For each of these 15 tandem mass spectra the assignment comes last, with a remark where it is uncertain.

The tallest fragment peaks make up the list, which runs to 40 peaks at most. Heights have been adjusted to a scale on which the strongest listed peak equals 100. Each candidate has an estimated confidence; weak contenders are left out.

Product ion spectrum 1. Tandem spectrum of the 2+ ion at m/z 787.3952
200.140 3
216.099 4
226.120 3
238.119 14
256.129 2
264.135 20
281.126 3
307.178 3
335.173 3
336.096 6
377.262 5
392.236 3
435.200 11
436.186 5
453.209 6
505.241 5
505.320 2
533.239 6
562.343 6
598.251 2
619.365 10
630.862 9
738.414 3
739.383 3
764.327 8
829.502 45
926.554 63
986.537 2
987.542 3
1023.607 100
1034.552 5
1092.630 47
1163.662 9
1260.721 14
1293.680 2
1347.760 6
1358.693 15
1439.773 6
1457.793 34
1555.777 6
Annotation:
- y3, 377.262
- y5, 505.320
- y6, 562.343
- y7, 619.365
- y9, 829.502
- y10, 926.554
- y11, 1023.607
- y14, 1358.693
- b2, 216.099
- y12-H3PO4, 1092.630
- y13-H3PO4, 1163.662
- y14-H3PO4, 1260.721
- y14-H3PO4^2, 630.862
- y15-H3PO4, 1347.760
- b5-H3PO4, 453.209
- prec-H3PO4^2, 738.414
- int GAP, 226.120
- int SPA-H2O, 238.119
- int SPA, 256.129
- int PAS[+79.9663], 336.096
Suggested sequence: QSPAS[+79.9663]PPPLGGGAPVR[+6.0201]
Confidence: 0.99
Other candidates: none
Precursor error: +0.1 ppm
Order taken from the database: Q1-S2, P3-S5, P8-L9, G12-A13, P14-R16

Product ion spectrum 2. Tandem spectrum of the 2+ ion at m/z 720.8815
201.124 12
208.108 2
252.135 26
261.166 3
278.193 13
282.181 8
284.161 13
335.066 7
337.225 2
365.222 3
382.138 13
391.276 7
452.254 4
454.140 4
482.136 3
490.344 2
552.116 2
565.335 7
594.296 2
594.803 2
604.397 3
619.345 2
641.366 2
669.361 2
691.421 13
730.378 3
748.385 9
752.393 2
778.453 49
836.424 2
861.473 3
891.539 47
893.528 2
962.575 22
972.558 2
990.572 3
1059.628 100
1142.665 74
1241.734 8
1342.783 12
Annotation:
- y2, 278.193
- y3, 391.276
- y4, 490.344
- y6, 691.421
- y7, 778.453
- y8, 891.539
- y9, 962.575
- y10, 1059.628
- b2, 201.124
- b3, 382.138
- y2-NH3, 261.166
- y11-H3PO4, 1142.665
- y12-H3PO4, 1241.734
- b3-H3PO4, 284.161
- b5-H3PO4, 452.254
- b6-H3PO4, 565.335
- int PAL, 282.181
Suggested sequence: TVT[+79.9663]PALSSNVLPR[+6.0201]
Confidence: 0.99
Other candidates: none
Precursor error: +0.3 ppm
Order taken from the database: T1-V2, S8-N9, P12-R13

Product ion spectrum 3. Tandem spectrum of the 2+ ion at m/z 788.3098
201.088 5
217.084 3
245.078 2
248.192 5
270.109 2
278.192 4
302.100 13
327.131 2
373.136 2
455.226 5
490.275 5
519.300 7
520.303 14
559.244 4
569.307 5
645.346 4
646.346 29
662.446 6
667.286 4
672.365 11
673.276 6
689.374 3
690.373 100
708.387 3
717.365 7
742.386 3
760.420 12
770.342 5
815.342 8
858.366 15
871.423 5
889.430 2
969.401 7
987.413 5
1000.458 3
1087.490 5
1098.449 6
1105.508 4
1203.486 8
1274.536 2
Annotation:
- y2, 248.192
- y5, 559.244
- y8, 858.366
- y9, 987.413
- y11, 1203.486
- y12, 1274.536
- b3, 302.100
- b4, 373.136
- y9-H3PO4, 889.430
- y9-H2O, 969.401
- y10-H2O, 1098.449
- y11-H3PO4, 1105.508
Suggested sequence: GDEASEEGQNGSS[+79.9663]PK[+4.0251]
Confidence: 0.80
Other candidates: GDEASEEGQNGS[+79.9663]SPK[+4.0251], 0.15
The site of the modification is ambiguous.

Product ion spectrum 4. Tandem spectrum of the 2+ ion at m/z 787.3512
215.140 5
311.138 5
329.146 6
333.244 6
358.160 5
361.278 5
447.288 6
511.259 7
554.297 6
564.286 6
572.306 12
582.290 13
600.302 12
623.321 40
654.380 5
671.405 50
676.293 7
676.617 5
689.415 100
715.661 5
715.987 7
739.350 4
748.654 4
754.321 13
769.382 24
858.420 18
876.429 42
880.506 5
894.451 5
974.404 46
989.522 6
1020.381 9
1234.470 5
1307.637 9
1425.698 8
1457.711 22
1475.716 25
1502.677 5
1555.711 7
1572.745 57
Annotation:
- y6, 623.321
- y9, 974.404
- y15, 1502.677
- b7, 600.302
- y9-H3PO4, 876.429
- y10-H3PO4, 989.522
- y14-H3PO4, 1307.637
- b7-H2O, 582.290
- a7, 572.306
- int PSGS, 329.146
Suggested sequence: APSGSSLPSS[+79.9663]PGSNSR[+6.0201]
Confidence: 0.75
Other candidates: APSGSSLPS[+79.9663]SPGSNSR[+6.0201], 0.10
The site of the modification is ambiguous.

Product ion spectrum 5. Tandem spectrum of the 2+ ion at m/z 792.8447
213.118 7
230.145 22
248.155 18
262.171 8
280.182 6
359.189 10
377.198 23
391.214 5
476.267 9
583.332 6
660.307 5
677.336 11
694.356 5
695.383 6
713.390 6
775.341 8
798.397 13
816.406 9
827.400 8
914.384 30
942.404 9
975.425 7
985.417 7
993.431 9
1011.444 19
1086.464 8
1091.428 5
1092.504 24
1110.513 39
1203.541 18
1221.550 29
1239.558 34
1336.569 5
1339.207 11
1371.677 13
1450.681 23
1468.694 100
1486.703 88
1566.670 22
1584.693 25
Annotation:
- y8, 914.384
- y9, 985.417
- y10, 1086.464
- y8-H3PO4, 816.406
- b14-H3PO4, 1336.569
- prec, 1584.693
Suggested sequence: VNNGNTAPEDSS[+79.9663]PAK[+4.0251]
Confidence: 0.60
Other candidates: VNNGNTAPEDS[+79.9663]SPAK[+4.0251], 0.25
The site of the modification is ambiguous.

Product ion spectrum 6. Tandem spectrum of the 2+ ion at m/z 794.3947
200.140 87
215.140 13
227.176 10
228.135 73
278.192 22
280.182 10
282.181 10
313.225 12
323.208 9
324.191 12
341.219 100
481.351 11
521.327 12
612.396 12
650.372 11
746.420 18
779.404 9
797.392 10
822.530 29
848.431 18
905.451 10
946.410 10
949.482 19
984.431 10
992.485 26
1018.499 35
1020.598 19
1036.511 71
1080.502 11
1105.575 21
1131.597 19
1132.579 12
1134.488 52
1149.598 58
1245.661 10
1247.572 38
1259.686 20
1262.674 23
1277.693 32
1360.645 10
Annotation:
- y2, 280.182
- y4, 521.327
- y5, 650.372
- y6, 779.404
- y7, 946.410
- y9, 1134.488
- y10, 1247.572
- y11, 1360.645
- b2, 228.135
- b3, 341.219
- y7-H3PO4, 848.431
- y8-H3PO4, 949.482
- y9-H3PO4, 1036.511
- y10-H3PO4, 1149.598
- y11-H3PO4, 1262.674
- b3-H2O, 323.208
- b3-NH3, 324.191
- a2, 200.140
- a3, 313.225
- int LL, 227.176
Suggested sequence: NLLLSTS[+79.9663]EEQIEK[+4.0251]
Confidence: 0.98
Other candidates: none
Precursor error: +0.4 ppm
Order taken from the database: N1-L2, S5-T6, Q10-I11, E12-K13

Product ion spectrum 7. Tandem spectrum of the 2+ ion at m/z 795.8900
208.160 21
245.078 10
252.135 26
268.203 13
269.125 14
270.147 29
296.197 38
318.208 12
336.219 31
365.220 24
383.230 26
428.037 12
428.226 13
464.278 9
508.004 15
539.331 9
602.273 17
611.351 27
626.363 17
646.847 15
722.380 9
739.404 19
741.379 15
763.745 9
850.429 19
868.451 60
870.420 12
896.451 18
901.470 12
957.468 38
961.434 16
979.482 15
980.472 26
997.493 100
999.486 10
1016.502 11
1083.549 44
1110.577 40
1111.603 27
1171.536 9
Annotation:
- y2, 208.160
- y3, 336.219
- y4, 464.278
- y5, 611.351
- y6, 739.404
- y7, 868.451
- y8, 997.493
- y9, 1110.577
- y3-H2O, 318.208
- y6-NH3, 722.380
- y8-H2O, 979.482
- y8-NH3, 980.472
- y11-H3PO4^2, 646.847
- b3-H3PO4, 270.147
- b4-H3PO4, 383.230
Suggested sequence: ISS[+79.9663]LLEEQFQQGK[+4.0251]
Confidence: 0.70
Other candidates: IS[+79.9663]SLLEEQFQQGK[+4.0251], 0.25
The site of the modification is ambiguous.

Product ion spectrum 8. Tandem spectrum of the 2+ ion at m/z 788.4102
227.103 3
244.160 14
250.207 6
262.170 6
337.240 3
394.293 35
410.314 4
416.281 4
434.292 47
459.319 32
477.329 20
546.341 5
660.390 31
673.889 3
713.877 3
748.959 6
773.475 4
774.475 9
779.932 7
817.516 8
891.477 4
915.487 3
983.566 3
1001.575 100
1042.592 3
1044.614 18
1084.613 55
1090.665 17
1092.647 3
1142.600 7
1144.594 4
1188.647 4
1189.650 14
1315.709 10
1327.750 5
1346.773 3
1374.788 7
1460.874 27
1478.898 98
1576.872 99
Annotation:
- y3, 410.314
- y8, 891.477
- y11, 1188.647
- y11-H3PO4, 1090.665
- y14-H3PO4^2, 660.390
Suggested sequence: ASAGTPSLSAGVS[+79.9663]PK[+4.0251]R[+6.0201]
Confidence: 0.50
Other candidates: ASAGTPSLS[+79.9663]AGVSPK[+4.0251]R[+6.0201], 0.10
The site of the modification is ambiguous.

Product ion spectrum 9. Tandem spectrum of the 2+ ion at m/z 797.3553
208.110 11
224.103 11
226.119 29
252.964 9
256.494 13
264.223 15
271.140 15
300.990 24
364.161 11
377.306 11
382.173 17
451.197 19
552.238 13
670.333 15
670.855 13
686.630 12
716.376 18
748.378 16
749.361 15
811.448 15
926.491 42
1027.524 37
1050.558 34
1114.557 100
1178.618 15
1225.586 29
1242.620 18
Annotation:
- y2, 264.223
- y3, 377.306
- y7, 811.448
- y8, 926.491
- y9, 1027.524
- y10, 1114.557
- y11, 1242.620
- y12^2, 670.333
- y10-CH4SO, 1050.558
- y11-CH4SO, 1178.618
- y11-NH3, 1225.586
- b4-H3PO4, 382.173
- prec-H3PO4^2, 748.378
- int PQ, 226.119
Suggested sequence: SS[+79.9663]PQSTDTAM[+15.9949]DLLK[+4.0251]
Confidence: 0.75
Other candidates: S[+79.9663]SPQSTDTAM[+15.9949]DLLK[+4.0251], 0.25
The site of the modification is ambiguous.

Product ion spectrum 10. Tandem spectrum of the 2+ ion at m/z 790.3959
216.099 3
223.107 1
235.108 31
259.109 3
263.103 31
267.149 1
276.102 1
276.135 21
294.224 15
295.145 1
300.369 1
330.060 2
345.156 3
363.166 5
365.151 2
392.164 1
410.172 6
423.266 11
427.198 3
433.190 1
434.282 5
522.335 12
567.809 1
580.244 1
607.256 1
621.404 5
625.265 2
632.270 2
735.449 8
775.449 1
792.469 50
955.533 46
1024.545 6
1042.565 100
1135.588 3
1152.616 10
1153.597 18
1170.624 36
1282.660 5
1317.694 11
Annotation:
- y2, 294.224
- y3, 423.266
- y4, 522.335
- y5, 621.404
- y6, 735.449
- y7, 792.469
- y8, 955.533
- y9, 1042.565
- y10, 1170.624
- y11, 1317.694
- b2, 263.103
- b3, 410.172
- b5, 625.265
- y7-NH3, 775.449
- y9-H2O, 1024.545
- y10-H2O, 1152.616
- y10-NH3, 1153.597
- b3-H2O, 392.164
- b5-H2O, 607.256
- a2, 235.108
- int QS, 216.099
- int FF-CO, 267.149
- int FQ, 276.135
- int FF, 295.145
- int FQS-H2O, 345.156
- int FQS, 363.166
Suggested sequence: DFFQSYGNVVELR[+6.0201]
Confidence: 0.99
Other candidates: none
Precursor error: -0.1 ppm
Order taken from the database: D1-F2, L12-R13

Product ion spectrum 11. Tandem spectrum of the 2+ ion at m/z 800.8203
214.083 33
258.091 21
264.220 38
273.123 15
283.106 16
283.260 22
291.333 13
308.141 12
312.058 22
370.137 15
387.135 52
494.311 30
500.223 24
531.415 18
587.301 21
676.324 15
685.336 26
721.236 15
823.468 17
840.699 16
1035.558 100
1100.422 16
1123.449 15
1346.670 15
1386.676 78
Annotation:
- y2, 264.220
- y4, 494.311
- y7, 823.468
- b3, 312.058
- b3-H3PO4, 214.083
Suggested sequence: S[+79.9663]GSSS[+79.9663]PDSEITELK[+4.0251]
Confidence: 0.40
Other candidates: SGS[+79.9663]SS[+79.9663]PDSEITELK[+4.0251], 0.35; S[+79.9663]GSS[+79.9663]SPDSEITELK[+4.0251], 0.05; SGS[+79.9663]S[+79.9663]SPDSEITELK[+4.0251], 0.05
The site of the modification is ambiguous.

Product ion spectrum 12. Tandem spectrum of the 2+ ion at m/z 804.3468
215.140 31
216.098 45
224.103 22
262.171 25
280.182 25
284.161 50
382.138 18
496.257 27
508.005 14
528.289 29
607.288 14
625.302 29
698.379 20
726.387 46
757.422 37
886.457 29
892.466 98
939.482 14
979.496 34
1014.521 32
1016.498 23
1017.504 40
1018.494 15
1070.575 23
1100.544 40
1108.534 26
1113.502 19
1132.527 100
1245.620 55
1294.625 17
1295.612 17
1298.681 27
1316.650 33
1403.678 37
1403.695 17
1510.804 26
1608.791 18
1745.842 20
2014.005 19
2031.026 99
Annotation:
- y4, 528.289
- y6, 726.387
- b2, 216.098
- y8-H2O, 892.466
- y9-H3PO4, 979.496
- y10-H3PO4, 1108.534
- y11-H3PO4, 1294.625
Suggested sequence: SQWES[+79.9663]PSPTPSYR[+6.0201]
Confidence: 0.45
Other candidates: SQWESPS[+79.9663]PTPSYR[+6.0201], 0.45
The site of the modification is ambiguous.

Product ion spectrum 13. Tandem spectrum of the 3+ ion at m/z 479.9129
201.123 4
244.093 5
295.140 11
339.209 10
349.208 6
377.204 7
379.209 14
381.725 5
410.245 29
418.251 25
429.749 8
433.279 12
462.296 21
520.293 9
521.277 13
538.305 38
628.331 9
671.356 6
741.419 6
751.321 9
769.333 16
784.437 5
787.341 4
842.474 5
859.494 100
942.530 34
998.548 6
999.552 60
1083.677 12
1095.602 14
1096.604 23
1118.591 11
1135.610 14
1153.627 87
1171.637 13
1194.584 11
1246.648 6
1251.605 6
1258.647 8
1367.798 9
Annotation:
- y3, 339.209
- y4, 410.245
- y5, 538.305
- b7, 787.341
- y5-H2O, 520.293
- y5-NH3, 521.277
- b4-H3PO4, 418.251
- b7-H2O, 769.333
Suggested sequence: SR[+6.0201]S[+79.9663]VPSSLQASAR[+6.0201]
Confidence: 0.50
Other candidates: S[+79.9663]R[+6.0201]SVPSSLQASAR[+6.0201], 0.25; SR[+6.0201]SVPS[+79.9663]SLQASAR[+6.0201], 0.05
The site of the modification is ambiguous.

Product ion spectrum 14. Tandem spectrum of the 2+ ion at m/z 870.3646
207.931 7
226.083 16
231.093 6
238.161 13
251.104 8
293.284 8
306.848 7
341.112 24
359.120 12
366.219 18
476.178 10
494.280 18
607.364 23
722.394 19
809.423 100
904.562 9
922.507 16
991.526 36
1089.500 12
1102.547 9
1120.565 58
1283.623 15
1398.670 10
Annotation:
- y2, 238.161
- y3, 366.219
- y4, 494.280
- y5, 607.364
- y6, 722.394
- y7, 809.423
- y8, 922.507
- y9, 1089.500
- b3, 359.120
- y9-H3PO4, 991.526
- y10-H3PO4, 1120.565
- y11-H3PO4, 1283.623
- y12-H3PO4, 1398.670
- b2-H2O, 226.083
- b3-H2O, 341.112
Suggested sequence: ENDYES[+79.9663]ISDLQQGR[+6.0201]
Confidence: 0.99
Other candidates: none
Precursor error: +0.2 ppm
Order taken from the database: E1-D3, Y4-E5, G13-R14

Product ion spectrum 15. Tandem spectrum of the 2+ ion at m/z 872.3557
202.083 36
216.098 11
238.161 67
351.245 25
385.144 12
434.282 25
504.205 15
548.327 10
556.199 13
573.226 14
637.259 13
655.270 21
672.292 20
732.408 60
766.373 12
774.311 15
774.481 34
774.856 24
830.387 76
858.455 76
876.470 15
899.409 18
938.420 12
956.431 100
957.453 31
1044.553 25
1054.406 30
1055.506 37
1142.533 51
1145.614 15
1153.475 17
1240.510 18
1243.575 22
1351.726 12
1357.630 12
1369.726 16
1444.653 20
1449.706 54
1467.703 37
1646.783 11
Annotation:
- y2, 238.161
- y3, 351.245
- y7, 830.387
- y9, 1054.406
- y10, 1153.475
- y11, 1240.510
- b2, 202.083
- b5, 504.205
- y4-H3PO4, 434.282
- y5-H3PO4, 548.327
- y7-H3PO4, 732.408
- y8-H3PO4, 899.409
- y9-H3PO4, 956.431
- y10-H3PO4, 1055.506
- y11-H3PO4, 1142.533
- y12-H3PO4, 1243.575
- y13-H3PO4, 1357.630
- y14-H3PO4, 1444.653
- b4-H2O, 385.144
- b6-H2O, 573.226
- b7-H2O, 672.292
- int NT, 216.098
Suggested sequence: NSSNTSVGS[+79.9663]PSNT[+79.9663]IGR[+6.0201]
Confidence: 0.95
Other candidates: none
Precursor error: -0.0 ppm
Order taken from the database: N1-S2, S3-T5, G8-S9, P10-T13, G15-R16

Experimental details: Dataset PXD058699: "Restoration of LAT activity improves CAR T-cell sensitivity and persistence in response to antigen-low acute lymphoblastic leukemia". In terms of species, the sample is from Homo sapiens. Enzymatic digestion was performed using trypsin. Instrument = Q Exactive HF-X. Fragment m/z values are singly charged equivalents where a charge could be assigned, and as recorded otherwise.